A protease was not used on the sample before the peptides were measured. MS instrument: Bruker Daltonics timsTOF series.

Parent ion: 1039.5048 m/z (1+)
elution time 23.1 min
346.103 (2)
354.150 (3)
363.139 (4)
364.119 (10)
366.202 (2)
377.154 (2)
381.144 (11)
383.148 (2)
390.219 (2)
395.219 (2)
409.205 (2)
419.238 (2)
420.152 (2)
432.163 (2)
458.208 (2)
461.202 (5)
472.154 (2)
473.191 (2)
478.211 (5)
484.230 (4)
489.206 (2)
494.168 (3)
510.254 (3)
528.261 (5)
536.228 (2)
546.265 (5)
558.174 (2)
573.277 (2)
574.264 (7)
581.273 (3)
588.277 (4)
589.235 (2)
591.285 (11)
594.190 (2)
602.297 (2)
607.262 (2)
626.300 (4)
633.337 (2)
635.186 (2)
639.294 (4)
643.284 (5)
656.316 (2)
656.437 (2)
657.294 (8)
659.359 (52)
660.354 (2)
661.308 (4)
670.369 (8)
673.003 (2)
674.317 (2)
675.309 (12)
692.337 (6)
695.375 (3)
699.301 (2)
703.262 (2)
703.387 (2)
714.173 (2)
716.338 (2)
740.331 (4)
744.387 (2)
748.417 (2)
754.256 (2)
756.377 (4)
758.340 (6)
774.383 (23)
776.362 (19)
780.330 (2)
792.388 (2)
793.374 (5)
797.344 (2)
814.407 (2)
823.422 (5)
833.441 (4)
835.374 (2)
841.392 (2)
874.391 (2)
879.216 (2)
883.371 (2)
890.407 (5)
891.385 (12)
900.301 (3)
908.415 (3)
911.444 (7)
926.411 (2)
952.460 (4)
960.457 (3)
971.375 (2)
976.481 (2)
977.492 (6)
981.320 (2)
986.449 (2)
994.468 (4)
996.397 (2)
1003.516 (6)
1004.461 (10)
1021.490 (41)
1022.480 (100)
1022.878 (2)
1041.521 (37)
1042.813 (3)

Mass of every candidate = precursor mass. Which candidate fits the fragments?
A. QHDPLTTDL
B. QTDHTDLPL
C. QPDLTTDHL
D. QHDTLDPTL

The answer is A. b and y ions matched in the spectrum: 9 for A, 3 for B, 4 for C and 5 for D.

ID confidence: near certain, 99%
Peaks accounted for: 381.144: b3 | 478.211: b4 | 528.261: internal PLTTD | 573.277: b5-H2O | 574.264: b5-NH3 | 591.285: b5 | 659.359: y6 | 660.354: y6 M+1 | 674.317: b6-H2O | 675.309: b6-NH3 | 692.337: b6 | 756.377: y7-H2O | 774.383: y7 | 776.362: b7-NH3 | 793.374: b7 | 890.407: b8-H2O | 891.385: b8-NH3 | 908.415: b8 | 911.444: y8 | 1021.490: precursor-H2O | 1022.480: precursor-NH3